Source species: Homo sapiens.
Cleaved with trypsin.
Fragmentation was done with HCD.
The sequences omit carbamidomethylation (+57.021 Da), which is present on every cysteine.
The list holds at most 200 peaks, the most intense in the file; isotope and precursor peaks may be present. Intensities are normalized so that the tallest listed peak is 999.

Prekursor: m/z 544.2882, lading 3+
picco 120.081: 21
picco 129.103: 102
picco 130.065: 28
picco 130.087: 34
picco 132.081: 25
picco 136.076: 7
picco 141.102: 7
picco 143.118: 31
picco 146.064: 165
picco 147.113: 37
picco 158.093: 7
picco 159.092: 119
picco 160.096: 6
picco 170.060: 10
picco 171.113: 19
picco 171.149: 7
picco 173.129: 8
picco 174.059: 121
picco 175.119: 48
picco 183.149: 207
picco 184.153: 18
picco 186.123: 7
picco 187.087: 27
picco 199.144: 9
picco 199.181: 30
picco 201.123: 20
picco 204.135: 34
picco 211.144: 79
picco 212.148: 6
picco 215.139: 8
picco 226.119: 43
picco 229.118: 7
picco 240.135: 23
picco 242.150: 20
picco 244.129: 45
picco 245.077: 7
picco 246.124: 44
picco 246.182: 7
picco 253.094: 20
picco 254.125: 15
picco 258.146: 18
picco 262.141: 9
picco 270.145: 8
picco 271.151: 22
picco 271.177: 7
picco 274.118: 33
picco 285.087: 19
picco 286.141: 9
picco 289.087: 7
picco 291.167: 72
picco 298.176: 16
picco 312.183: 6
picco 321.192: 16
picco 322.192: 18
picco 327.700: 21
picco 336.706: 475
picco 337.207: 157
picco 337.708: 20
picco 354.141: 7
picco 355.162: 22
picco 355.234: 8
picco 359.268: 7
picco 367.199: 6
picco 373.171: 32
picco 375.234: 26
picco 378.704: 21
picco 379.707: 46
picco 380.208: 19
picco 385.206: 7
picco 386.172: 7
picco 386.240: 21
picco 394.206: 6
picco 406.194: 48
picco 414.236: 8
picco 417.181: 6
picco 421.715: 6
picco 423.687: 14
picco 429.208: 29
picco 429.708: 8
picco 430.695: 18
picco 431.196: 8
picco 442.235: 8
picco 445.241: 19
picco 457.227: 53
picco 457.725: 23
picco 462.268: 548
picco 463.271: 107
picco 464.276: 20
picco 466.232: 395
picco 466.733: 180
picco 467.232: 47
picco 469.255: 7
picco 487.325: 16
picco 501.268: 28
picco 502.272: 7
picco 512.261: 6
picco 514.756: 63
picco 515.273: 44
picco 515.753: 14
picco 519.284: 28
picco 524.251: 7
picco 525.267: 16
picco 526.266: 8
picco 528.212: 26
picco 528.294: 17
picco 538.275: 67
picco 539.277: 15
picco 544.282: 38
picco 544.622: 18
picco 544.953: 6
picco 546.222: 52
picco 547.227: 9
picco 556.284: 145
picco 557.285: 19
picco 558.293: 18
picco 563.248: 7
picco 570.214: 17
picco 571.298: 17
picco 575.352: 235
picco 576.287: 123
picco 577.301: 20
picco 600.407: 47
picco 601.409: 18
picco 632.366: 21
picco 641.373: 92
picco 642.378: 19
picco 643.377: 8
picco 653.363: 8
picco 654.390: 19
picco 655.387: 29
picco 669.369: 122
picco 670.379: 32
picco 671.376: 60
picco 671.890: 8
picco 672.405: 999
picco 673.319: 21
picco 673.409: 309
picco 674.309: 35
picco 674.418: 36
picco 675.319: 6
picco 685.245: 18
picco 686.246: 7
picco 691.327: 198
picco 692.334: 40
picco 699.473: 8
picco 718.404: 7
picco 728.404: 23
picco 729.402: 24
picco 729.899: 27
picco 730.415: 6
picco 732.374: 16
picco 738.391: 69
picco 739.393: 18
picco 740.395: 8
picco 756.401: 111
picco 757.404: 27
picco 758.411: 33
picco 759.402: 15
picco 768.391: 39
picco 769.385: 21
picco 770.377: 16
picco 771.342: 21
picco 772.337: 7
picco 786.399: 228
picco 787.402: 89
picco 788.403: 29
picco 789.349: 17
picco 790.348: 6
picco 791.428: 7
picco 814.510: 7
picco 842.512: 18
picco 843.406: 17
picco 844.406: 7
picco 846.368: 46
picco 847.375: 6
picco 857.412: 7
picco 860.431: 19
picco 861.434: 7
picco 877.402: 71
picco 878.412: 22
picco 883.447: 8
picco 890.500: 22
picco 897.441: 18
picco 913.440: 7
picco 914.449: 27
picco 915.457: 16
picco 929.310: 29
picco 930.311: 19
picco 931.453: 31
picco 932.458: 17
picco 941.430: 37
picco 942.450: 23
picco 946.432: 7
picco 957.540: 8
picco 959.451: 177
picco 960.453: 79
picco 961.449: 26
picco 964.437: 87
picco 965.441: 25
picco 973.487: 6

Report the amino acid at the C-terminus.
R = arginine.

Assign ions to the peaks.
y6 672.405, y4 462.268, y6 2+ 336.706, y6 iso1 673.409, y5 575.352, int. IP-CO 183.149, b8 959.451, a1 146.064, y6 2+ iso1 337.207, b10-H2O 2+ 576.287, b1 174.059, y4 iso1 463.271, int. IP 211.144, b8 iso1 960.453, b4 546.222, y1 175.119, b7 846.368, int. DK 244.129, y6 iso2 674.418, int. DKE 373.171, a8 931.453, int. GI-CO 143.118, int. DKEK 501.268, y13 2+ iso1 729.899, b4-H2O 528.212, b8 iso2 961.449, y3 375.234, y13 2+ 729.402, int. KE-H2O 240.135, int. DKE-H2O 355.162, y6-H2O 2+ 327.700, int. KEK 386.240, b6-H2O 771.342, y6 2+ iso2 337.708, int. IS 201.123, y4 iso2 464.276, y6-H2O 654.390, y4-NH3 445.241, int. GI 171.113, y8 842.512, int. IP-CO iso1 184.153, int. KE 258.146, b6 789.349, a8 iso1 932.458, int. PIS 298.176, b7 2+ 423.687, int. DGI 286.141, b4 iso1 547.227, int. IS-CO 173.129, y9 957.540, y12 2+ 671.890, int. KDGI 414.236, b6-H2O 2+ 386.172, int. PISS 385.206, y2-NH3 271.177, b2 289.087, y1-NH3 158.093, int. DKEK iso1 502.272, int. IP iso1 212.148, b7 iso1 847.375, b3 417.181, b6 iso1 790.348

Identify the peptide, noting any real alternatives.
1) [Acetyl]-MDKEKDGIPISSLR 0.99